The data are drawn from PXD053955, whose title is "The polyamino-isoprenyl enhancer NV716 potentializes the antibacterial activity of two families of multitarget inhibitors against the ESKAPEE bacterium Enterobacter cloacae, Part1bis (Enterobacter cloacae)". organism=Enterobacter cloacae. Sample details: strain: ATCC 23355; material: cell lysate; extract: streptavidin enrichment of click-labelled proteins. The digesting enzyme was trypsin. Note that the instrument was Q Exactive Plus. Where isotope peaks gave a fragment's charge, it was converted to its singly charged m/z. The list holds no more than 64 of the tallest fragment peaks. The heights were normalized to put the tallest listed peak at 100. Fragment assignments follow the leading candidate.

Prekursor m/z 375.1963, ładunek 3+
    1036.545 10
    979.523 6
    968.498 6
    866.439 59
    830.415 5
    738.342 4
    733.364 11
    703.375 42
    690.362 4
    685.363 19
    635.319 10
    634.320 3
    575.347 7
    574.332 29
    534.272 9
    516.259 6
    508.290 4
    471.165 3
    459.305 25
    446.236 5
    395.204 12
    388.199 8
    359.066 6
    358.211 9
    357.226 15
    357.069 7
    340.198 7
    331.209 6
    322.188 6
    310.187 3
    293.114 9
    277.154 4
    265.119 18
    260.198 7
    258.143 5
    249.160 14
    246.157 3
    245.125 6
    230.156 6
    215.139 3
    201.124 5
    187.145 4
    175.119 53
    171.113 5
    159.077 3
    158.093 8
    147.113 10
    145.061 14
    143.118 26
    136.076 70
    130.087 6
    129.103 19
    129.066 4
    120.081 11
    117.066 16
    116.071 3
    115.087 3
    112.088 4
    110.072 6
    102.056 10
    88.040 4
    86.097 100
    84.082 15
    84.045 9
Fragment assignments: 147.113 is y1 +K; 459.305 is y4 +GVR; 230.156 is y4 2+; 574.332 is y5 +D; 703.375 is y6 +E; 866.439 is y7 +Y; 979.523 is y8 +L; 1036.545 is y9 +G; 145.061 is b2 +SG; 258.143 is b3 +L; 129.103 is y1-H2O; 130.087 is y1-NH3; 685.363 is y6-H2O; 117.066 is a2; 143.118 is int GL-CO; 171.113 is int GL; 249.160 is int LY-CO; 265.119 is int YE-CO; 277.154 is int LY; 293.114 is int YE; 84.045 is imm. E-H2O; 84.082 is imm. K-NH3; 86.097 is imm. L/I; 88.040 is imm. D; 102.056 is imm. E; 112.088 is imm. R-NH3; 136.076 is imm. Y
Ranked matches:
1) SGLYEDGVRK | firm, 99%
Formula: C48H78N14O17 | Theoretical neutral mass: 1122.5669 Da | Protein match: 4-hydroxy-3-methylbut-2-en-1-yl diphosphate synthase (flavodoxin) (ispG, A0AB37VL65) | Taxon: Enterobacter cloacae | Measured neutral mass: 1122.567 Da | Residues whose order the peaks leave open: G7-R9